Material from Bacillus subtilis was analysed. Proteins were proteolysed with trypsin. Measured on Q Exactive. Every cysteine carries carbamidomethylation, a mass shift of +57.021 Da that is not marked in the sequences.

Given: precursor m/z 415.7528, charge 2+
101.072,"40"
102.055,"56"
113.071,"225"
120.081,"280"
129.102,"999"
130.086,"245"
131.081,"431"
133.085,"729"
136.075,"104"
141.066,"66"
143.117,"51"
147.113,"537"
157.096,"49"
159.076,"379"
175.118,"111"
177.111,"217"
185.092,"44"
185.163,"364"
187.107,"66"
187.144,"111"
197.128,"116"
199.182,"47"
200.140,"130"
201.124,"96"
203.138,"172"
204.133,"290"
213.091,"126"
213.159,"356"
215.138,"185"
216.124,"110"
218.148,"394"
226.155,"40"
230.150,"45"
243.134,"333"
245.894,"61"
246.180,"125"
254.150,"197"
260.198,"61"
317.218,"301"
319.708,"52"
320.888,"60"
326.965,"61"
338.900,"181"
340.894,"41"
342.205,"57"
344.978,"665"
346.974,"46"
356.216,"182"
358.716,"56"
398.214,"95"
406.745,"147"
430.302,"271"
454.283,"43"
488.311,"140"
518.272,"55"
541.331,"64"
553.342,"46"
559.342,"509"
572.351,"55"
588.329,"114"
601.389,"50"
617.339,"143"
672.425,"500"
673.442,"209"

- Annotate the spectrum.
  102.055 Imm-E, 129.102 y1-H2O, 130.086 y1-NH3, 131.081 a2, 141.066 b2-H2O, 147.113 y1, 159.076 b2, 200.140 y2-H2O, 201.124 y2-NH3, 218.148 y2, 254.150 b3-H2O, 317.218 y3, 356.216 internal LEL, 406.745 parent-H2O++, 430.302 y4, 541.331 y5-H2O, 559.342 y5, 672.425 y6

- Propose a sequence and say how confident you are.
  GTLELVAK (confidence 99%)